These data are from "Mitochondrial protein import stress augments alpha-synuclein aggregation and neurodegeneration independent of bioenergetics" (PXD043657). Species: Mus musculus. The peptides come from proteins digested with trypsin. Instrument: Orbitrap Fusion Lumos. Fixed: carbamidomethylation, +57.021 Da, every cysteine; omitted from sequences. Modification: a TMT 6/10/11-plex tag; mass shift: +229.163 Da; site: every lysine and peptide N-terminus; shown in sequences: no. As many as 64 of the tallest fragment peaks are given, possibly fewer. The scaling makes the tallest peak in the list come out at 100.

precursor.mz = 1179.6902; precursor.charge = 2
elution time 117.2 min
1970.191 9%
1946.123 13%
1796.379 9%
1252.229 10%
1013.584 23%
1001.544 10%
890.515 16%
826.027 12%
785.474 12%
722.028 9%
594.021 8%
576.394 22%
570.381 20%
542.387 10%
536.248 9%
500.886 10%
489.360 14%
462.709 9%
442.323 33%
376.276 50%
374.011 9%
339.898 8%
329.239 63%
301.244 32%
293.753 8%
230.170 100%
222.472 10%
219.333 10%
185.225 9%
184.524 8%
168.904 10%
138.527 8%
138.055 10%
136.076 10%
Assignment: VLQSQLDTLLQGQESIK
Assignment confidence: 99%
Modifications: only the fixed ones
Precursor error: +3.7 ppm
Backbone bonds with an ion: 9 of 16
Measured neutral mass: 2357.366 Da
Order not shown by the fragments: S4-Q5, L6-D7, T8-Q11, G12-E14
Fragment matches:
mz,ion
230.170,intact tag
301.244,a1
329.239,b1
376.276,y1
442.323,b2
489.360,y2
542.387,a3
570.381,b3
576.394,y3
785.474,b5
890.515,y6
1001.544,y7-17
1013.584,b7